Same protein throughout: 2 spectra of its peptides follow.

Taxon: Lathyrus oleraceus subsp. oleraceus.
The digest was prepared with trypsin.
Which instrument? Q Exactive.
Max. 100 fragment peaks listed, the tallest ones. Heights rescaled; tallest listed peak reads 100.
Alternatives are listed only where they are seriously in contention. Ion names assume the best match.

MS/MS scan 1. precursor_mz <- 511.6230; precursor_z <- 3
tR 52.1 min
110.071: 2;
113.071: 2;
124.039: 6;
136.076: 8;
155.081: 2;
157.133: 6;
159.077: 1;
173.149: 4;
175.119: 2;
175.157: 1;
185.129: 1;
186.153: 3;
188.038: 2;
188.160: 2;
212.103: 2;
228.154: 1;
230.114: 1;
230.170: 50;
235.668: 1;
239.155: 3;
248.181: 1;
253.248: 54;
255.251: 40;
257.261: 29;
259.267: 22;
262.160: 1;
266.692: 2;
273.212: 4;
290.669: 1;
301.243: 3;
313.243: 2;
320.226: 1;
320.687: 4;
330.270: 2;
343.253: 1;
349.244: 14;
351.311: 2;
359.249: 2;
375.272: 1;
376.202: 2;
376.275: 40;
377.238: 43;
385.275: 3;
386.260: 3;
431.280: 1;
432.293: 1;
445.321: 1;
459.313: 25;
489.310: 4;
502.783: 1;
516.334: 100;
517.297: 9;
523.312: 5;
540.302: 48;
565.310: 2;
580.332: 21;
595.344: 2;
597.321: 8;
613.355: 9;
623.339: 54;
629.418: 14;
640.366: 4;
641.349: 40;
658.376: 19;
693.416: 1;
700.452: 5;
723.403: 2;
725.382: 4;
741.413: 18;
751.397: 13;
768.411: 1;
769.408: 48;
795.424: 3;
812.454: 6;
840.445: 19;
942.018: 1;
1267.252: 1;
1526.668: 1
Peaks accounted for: y1 at 376.275, y2 at 523.312, y2(2+) at 262.160, y3 at 580.332, y3(2+) at 290.669, y4 at 693.416, b1 at 377.238, b2 at 540.302, b3 at 641.349, b4 at 769.408, b5 at 840.445, y1-17 at 359.249, y2-64 at 459.313, y3-64 at 516.334, y4-64 at 629.418, y5-64 at 700.452, b3-18 at 623.339, b4-18 at 751.397, a1 at 349.244, a3 at 613.355, a4 at 741.413, a5 at 812.454, internal AL-28 at 157.133, internal AL at 185.129, internal TQ-18 at 212.103, internal TQ at 230.114, immonium Y at 136.076, whole tag at 230.170
ID: (tmt)-FYTQALGM(ox)K(tmt)
Assignment confidence: 0.99
Could also be: none

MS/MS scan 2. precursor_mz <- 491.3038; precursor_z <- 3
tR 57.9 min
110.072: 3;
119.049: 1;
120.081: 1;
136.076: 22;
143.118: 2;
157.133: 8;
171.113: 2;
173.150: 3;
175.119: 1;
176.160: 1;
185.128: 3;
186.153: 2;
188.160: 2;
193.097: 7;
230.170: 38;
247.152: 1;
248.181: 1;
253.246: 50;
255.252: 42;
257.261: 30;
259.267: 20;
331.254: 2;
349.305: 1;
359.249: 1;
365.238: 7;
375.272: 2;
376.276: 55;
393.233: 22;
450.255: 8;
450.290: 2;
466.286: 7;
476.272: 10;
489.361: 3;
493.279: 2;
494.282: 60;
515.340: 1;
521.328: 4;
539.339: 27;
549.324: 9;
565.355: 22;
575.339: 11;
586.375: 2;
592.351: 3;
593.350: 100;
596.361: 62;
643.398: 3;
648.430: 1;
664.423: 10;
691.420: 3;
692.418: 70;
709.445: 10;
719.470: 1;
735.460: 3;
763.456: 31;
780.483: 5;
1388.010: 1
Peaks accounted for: y1 at 376.276, y2 at 539.339, y3 at 596.361, y4 at 709.445, y5 at 780.483, b1 at 393.233, b2 at 494.282, b3 at 593.350, b4 at 692.418, b5 at 763.456, y1-17 at 359.249, y2-18 at 521.328, b2-18 at 476.272, b3-18 at 575.339, a1 at 365.238, a2 at 466.286, a3 at 565.355, a4 at 664.423, a5 at 735.460, internal VA-28 at 143.118, internal AL-28 at 157.133, internal VA at 171.113, internal AL at 185.128, immonium Y at 136.076, whole tag at 230.170
ID: (tmt)-YTVVALGYK(tmt)
Assignment confidence: 0.99
Could also be: none

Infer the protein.
lactoylglutathione lyase (KIW84_040171, A0A9D5AMM0, Pisum sativum).

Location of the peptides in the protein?
FYTQALGMK (33-41), YTVVALGYK (183-191).

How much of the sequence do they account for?
covered=18; length=282 residues; coverage=6%